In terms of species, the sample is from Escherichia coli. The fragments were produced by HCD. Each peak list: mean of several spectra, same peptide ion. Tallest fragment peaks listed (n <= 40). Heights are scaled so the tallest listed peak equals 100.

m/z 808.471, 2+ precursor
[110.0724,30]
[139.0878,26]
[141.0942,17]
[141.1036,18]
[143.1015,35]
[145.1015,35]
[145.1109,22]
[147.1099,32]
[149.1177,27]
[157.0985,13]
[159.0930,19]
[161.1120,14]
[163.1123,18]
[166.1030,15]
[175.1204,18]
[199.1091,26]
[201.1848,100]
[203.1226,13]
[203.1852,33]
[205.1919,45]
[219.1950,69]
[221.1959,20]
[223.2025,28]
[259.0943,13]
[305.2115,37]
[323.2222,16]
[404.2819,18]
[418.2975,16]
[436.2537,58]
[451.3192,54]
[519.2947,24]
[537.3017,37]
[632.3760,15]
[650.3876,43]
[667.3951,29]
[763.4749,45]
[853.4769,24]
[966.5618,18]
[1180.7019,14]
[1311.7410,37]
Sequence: (itraq8)-MTILWSEK(itraq8) [confident]
Mods: an iTRAQ 8-plex tag on the N-terminus and an iTRAQ 8-plex tag on K8
Molecular formula: C60[13C]14H122N16[15N]2O19S
Calculated monoisotopic mass: 1614.9265 Da
Protein match: Formate acetyltransferase 1 (pflB, P09373)
Taxon: Escherichia coli
Order not shown by the fragments: S6-E7
What each peak is: 159.0930: imm. W; 305.2115: intact tag; 436.2537: b1; 451.3192: y1; 519.2947: b2-H2O; 537.3017: b2; 632.3760: b3-H2O; 650.3876: b3; 667.3951: y3; 763.4749: b4; 853.4769: y4; 966.5618: y5; 1180.7019: y7